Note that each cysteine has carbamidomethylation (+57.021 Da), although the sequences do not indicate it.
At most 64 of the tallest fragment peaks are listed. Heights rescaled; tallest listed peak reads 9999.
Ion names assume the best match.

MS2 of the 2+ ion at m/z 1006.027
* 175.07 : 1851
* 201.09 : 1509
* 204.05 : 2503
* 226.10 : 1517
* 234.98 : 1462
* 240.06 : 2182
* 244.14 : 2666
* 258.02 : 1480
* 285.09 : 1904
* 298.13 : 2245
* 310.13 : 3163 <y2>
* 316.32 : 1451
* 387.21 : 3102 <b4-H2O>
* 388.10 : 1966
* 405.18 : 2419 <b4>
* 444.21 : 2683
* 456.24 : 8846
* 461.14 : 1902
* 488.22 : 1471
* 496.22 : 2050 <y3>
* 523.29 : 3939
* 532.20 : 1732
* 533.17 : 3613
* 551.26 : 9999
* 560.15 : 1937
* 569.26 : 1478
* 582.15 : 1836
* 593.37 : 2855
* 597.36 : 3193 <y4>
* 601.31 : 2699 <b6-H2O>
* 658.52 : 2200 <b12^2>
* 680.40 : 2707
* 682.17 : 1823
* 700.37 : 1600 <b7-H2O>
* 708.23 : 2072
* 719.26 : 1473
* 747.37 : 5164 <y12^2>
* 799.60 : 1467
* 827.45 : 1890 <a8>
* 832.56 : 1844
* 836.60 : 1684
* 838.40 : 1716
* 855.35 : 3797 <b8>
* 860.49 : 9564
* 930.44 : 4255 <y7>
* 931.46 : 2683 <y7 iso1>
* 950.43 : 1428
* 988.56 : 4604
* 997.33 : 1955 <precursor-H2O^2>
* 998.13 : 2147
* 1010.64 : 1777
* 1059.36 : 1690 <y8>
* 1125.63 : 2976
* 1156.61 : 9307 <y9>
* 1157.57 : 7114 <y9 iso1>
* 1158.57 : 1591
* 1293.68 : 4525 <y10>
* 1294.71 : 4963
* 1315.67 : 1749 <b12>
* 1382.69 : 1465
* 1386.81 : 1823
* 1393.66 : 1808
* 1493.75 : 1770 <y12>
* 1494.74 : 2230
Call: FGVTITVHPEPHVTWYK, 0.99
Modifications: none | Chemical formula: C97H139N23O24 | Calculated mass: 2010.0363 Da | Bond coverage: 10 of 16 | Order taken from the database: F1-T4, T6-V7, P11-H12, Y16-K17

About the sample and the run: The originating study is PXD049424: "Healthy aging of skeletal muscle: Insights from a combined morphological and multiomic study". Species: Homo sapiens. Experimental condition: material: skeletal muscle biopsy; clinical group: healthy (no neuromuscular disorder); extract: whole tissue protein lysate, tryptic digest. The protease here was trypsin. Tandem mass spectra were obtained on Orbitrap Fusion Lumos by means of HCD fragmentation. Fragment masses are of low resolution, good to about 0.5 m/z.